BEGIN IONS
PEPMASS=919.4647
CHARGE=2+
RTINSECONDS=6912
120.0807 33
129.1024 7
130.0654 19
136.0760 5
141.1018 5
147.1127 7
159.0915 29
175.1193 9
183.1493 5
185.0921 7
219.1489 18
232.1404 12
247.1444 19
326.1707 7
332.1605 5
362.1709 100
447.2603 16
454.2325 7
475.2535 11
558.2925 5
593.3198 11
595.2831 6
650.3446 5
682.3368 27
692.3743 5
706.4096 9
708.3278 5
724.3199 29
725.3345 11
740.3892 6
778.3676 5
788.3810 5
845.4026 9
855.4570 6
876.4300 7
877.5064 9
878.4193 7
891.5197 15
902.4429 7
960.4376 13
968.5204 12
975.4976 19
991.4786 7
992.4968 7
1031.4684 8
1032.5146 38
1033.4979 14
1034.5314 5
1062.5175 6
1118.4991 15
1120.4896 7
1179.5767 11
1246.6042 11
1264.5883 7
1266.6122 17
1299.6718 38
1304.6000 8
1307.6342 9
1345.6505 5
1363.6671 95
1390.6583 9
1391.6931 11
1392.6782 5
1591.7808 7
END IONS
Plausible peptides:
* FVDLPSFGGPEVM(ox)TIGR | secure, 99%
Formula: C83H128N20O25S | Calculated monoisotopic mass: 1836.9080 Da | Matched intensity: 58% | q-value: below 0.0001 | Precursor neutral mass: 1836.915 Da | Residues the ladder does not order: F1-V2, G9-E11, V12-I15
Annotation: 362.1709 = b3 | 1363.6671 = y13 | 1032.5146 = y10 | 1299.6718 = y13-CH4SO | 120.0807 = imm. F | 682.3368 = y13^2 | 247.1444 = b2 | 975.4976 = y9 | 219.1489 = a2 | 1266.6122 = y12 | 447.2603 = a4 | 232.1404 = y2 | 968.5204 = y10-CH4SO | 475.2535 = b4 | 1179.5767 = y11 | 175.1193 = y1 | 185.0921 = int PS | 902.4429 = b9-H2O | 1591.7808 = y15 | 326.1707 = int DLP | 1345.6505 = y13-H2O | 692.3743 = y6 | 332.1605 = int PSF

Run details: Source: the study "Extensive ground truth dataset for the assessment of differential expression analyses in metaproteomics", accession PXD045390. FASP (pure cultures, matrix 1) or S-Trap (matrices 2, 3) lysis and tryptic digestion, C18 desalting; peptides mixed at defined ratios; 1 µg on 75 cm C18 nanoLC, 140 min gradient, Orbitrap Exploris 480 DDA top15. Peptides were generated by digestion with trypsin. Instrument: Orbitrap Exploris 480; fragmentation: HCD.